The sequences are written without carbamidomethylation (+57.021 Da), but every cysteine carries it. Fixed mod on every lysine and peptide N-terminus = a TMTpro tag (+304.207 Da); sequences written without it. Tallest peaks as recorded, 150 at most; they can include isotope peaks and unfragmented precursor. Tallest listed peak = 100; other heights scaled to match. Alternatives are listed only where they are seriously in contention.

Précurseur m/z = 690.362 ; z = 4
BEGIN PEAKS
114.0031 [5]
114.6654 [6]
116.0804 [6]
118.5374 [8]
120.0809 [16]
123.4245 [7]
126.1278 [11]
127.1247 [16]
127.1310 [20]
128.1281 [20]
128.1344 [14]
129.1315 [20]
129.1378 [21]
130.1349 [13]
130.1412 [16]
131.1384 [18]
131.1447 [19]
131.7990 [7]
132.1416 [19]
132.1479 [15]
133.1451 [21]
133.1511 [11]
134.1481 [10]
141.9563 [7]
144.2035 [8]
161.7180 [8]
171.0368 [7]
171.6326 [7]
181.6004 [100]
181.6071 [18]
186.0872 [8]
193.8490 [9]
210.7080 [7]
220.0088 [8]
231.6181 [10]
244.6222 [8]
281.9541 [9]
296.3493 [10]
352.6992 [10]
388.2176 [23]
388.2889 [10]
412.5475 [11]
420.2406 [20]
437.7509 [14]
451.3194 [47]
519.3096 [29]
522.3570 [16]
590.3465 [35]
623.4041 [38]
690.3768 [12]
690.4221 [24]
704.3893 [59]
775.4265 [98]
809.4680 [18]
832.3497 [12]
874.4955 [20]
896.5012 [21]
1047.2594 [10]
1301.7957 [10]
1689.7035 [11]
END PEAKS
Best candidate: DVANAVLDGADCIMLSGETAK
ID confidence: 99%
Competing matches: none found
Modified residues: only the fixed ones | Molecular formula: C104[13C]14H198N26[15N]4O40S2 | Intensity explained: 62% | Cleavages seen: 11 of 20 | Observed mass: 2757.419 Da | Peptide ends: one end was not made by the enzyme | Residues the ladder does not order: L7-L15, G17-E18
Fragment annotation:
| m/z | ion |
|---|---|
| 126.1278 | reporter ion |
| 127.1247 | reporter ion |
| 127.1310 | reporter ion |
| 128.1281 | reporter ion |
| 128.1344 | reporter ion |
| 129.1315 | reporter ion |
| 129.1378 | reporter ion |
| 130.1349 | reporter ion |
| 130.1412 | reporter ion |
| 131.1384 | reporter ion |
| 131.1447 | reporter ion |
| 132.1416 | reporter ion |
| 132.1479 | reporter ion |
| 133.1451 | reporter ion |
| 133.1511 | reporter ion |
| 134.1481 | reporter ion |
| 186.0872 | int(AN) |
| 420.2406 | b1+ |
| 451.3194 | y1+ |
| 519.3096 | b2+ |
| 522.3570 | y2+ |
| 590.3465 | b3+ |
| 623.4041 | y3+ |
| 704.3893 | b4+ |
| 775.4265 | b5+ |
| 809.4680 | y5+ |
| 874.4955 | b6+ |
| 896.5012 | y6+ |

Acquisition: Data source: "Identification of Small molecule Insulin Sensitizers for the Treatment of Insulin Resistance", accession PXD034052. Sample from Mus musculus. Recorded for this sample: multiplex: pooled TMTpro-16plex channels of mixed experimental conditions. Proteins were digested with trypsin. For these measurements the instrument was Orbitrap Eclipse and fragmentation was done by HCD.